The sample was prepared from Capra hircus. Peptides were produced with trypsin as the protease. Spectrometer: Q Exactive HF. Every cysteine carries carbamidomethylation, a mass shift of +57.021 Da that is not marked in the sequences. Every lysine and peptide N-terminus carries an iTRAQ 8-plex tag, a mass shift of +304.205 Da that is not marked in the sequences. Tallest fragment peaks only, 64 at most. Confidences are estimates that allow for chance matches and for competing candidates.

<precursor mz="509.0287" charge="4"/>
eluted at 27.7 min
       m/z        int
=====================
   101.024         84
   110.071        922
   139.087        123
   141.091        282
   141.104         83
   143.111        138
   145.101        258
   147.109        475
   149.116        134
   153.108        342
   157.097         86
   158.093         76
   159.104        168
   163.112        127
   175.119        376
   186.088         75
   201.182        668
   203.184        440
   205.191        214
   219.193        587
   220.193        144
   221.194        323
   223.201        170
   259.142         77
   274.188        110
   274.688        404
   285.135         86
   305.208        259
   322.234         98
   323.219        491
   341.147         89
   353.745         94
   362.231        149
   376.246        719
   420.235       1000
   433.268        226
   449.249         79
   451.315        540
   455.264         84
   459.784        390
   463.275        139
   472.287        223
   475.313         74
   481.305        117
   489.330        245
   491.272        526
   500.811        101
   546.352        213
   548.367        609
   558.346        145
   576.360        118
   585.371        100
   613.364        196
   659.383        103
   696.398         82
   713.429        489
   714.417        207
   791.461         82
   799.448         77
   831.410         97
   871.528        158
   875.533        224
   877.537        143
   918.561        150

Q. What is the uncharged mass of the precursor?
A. Computed: 2032.086 Da. Method: (m/z − 1.00728) × 4.

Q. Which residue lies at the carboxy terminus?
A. Lysine, i.e. K.

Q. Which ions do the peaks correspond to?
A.
451.315 → y1 +K
353.745 → y3^2 +RV
918.561 → y5 +PD
459.784 → y5^2
420.235 → b1 +D
491.272 → b2 +A
831.410 → b5 +PQD
463.275 → a2
110.071 → imm(H)
305.208 → intact tag

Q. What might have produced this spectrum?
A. DAPQDFHPDRVK
Chance of being right: 99%

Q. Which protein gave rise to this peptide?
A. Filamin A (FLNA, A0A452E7C9), residues 665 to 676.